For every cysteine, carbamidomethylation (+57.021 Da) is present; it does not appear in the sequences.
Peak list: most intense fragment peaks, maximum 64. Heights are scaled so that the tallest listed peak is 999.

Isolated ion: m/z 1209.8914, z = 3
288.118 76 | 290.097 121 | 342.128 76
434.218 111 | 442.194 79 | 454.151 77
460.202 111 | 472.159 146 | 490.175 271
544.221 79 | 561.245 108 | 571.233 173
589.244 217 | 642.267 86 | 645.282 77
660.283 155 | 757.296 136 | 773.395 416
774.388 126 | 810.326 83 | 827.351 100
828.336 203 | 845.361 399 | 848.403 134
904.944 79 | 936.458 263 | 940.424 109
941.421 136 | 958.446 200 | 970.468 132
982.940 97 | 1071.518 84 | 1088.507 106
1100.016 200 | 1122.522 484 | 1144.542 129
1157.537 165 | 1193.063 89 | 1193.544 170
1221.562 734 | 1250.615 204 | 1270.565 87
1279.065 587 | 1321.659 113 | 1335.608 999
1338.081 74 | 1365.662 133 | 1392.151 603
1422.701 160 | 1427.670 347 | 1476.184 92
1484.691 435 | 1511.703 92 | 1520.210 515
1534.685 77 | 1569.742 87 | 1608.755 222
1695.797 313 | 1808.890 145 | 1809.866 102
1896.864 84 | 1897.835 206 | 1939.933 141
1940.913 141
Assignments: 288.118 b3, 290.097 int(SSD), 434.218 y3, 490.175 b5, 571.233 b6-18, 589.244 b6, 642.267 b7-18, 660.283 b7, 757.296 b8-17, 773.395 y6, 827.351 b9-18, 828.336 b9-17, 845.361 b9, 848.403 y15^2, 904.944 y16^2, 936.458 y7, 940.424 b10-18, 941.421 b10-17, 958.446 b10, 970.468 y17^2, 1071.518 b11, 1100.016 y19^2, 1122.522 y9, 1157.537 y20^2, 1221.562 y22^2, 1250.615 y10, 1270.565 y23-17^2, 1279.065 y23^2, 1321.659 y11, 1335.608 y24^2, 1338.081 b27-17^2, 1392.151 y25^2, 1422.701 y12, 1427.670 y26^2, 1476.184 y27-17^2, 1484.691 y27^2, 1511.703 y28-17^2, 1520.210 y28^2, 1569.742 y29^2, 1608.755 y14, 1695.797 y15, 1808.890 y16, 1939.933 y17
Interpretation: AESSDVANAILDGADCVMLSGETAKGEYPLECVR [near certain, 99%]
Formula: C150H243N41O57S3
Monoisotopic mass: 3626.6539 Da
Order taken from the database: A1-S3, S4-D5, G13-A14, C16-V17, G21-E22, G26-E27, P29-E31, C32-R34

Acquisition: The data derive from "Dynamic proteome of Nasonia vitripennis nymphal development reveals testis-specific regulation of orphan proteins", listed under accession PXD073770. The sample material stems from Nasonia vitripennis. Proteins were proteolysed with trypsin. Instrument | Q Exactive HF.